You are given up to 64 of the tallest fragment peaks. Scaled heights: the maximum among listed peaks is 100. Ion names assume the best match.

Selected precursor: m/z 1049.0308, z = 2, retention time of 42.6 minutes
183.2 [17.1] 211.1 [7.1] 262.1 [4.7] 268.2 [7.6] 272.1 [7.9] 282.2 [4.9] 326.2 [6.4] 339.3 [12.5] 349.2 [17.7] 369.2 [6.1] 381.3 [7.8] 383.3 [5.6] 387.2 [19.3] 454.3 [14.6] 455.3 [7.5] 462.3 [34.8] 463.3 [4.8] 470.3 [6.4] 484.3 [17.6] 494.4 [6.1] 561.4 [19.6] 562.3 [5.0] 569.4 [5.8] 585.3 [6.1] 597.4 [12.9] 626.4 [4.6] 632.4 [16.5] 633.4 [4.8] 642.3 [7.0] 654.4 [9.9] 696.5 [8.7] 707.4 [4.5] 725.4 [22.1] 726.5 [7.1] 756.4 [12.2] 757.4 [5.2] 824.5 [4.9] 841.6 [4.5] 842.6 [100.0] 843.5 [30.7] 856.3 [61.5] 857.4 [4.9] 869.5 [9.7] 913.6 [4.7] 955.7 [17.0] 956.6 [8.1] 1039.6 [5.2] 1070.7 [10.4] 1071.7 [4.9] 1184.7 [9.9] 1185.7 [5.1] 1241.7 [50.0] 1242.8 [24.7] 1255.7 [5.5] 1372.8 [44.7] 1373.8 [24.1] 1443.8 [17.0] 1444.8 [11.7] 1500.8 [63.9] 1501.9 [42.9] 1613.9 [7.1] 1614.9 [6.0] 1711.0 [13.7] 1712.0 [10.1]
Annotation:
262.1 → y2
349.2 → y3
462.3 → y4
561.4 → y5
632.4 → y6
842.6 → y8
955.7 → y9
1070.7 → y10
1184.7 → y11
1241.7 → y12
1372.8 → y13
1443.8 → y14
1500.8 → y15
1613.9 → y16
1711.0 → y17
856.3 → y17^2+
272.1 → b3
387.2 → b4
484.3 → b5
597.4 → b6
654.4 → b7
725.4 → b8
1255.7 → b13
824.5 → y8-H2O
369.2 → b4-H2O
707.4 → b8-H2O
569.4 → a6
626.4 → a7
463.3 → y4 13C
562.3 → y5 13C
633.4 → y6 13C
726.5 → b8 13C
843.5 → y8 13C
956.6 → y9 13C
1071.7 → y10 13C
1185.7 → y11 13C
1242.8 → y12 13C
1373.8 → y13 13C
1444.8 → y14 13C
1501.9 → y15 13C
1614.9 → y16 13C
1712.0 → y17 13C
Suggested sequence: DGVDPIGAMGNDIPLAVLSDK
Estimated confidence: near certain
Elemental formula: C90H149N23O32S
Calculated mass: 2096.0460 Da
Precursor error: +0.5 ppm
Bond coverage: 16 of 20
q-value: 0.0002
Neutral mass: 2096.047 Da

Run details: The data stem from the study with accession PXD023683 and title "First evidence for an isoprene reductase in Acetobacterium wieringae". Recorded for this sample: organism: enrichment culture (Acetobacterium wieringae and Comamonas sp.); material: cells; medium: H2/bicarbonate minimal medium; treatment: isoprene; time: 10 days. Proteins were subjected to digestion with trypsin. The mass spectrometer used was Orbitrap Fusion Lumos, with HCD as the fragmentation method. Low-resolution MS/MS; allow 0.5 m/z on fragment masses.